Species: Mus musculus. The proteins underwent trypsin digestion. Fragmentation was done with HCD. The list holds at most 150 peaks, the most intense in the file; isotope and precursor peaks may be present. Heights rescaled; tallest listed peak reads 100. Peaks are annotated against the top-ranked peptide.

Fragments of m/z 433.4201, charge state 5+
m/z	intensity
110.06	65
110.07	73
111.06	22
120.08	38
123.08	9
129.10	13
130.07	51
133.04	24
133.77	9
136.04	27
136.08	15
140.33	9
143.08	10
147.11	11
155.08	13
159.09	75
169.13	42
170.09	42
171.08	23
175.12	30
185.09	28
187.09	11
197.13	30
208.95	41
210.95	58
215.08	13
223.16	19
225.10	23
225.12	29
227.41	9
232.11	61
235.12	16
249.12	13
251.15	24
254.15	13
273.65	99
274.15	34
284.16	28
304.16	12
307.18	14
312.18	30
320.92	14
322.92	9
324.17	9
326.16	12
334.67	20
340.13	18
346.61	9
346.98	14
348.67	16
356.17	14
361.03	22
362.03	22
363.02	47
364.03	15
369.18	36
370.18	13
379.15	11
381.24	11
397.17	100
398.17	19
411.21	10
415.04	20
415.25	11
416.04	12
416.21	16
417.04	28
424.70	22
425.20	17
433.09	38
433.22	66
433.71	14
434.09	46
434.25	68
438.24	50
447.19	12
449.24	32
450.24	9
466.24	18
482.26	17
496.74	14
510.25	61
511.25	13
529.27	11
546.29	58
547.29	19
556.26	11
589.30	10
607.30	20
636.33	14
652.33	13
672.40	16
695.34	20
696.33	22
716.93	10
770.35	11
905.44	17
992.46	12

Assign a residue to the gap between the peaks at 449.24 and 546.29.
Delta = 97.05; match: proline (P) (residue mass 97.05).

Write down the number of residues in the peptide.
20 residues in total.

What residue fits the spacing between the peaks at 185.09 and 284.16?
Gap 99.07: valine (V), residue mass 99.07.

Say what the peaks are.
175.12,y1 +R
312.18,y2 +H
449.24,y3 +H
225.12,y3(2+)
546.29,y4 +P
273.65,y4(2+)
905.44,y7 +PFD
992.46,y8 +S
496.74,y8(2+)
185.09,b2 +SP
284.16,b3 +V
438.24,b5 +PG
652.33,b7 +VD
529.27,y4-NH3
556.26,y9-H2O(2+)
254.15,int. VPG
324.17,int. VSH
369.18,int. PGVD
447.19,int. SPFD
110.07,immonium H
120.08,immonium F
274.15,y4(2+) 13C
370.18,int. PGVD 13C
450.24,y3 13C
547.29,y4 13C

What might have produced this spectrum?
SPVPGVDPVVSHSPFDPHHR
Match confidence: 99%
Next best: none found

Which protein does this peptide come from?
Nuclear receptor corepressor 1 (Ncor1, Q5RIM6), residues 1541 to 1560.

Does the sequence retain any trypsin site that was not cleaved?
None were missed.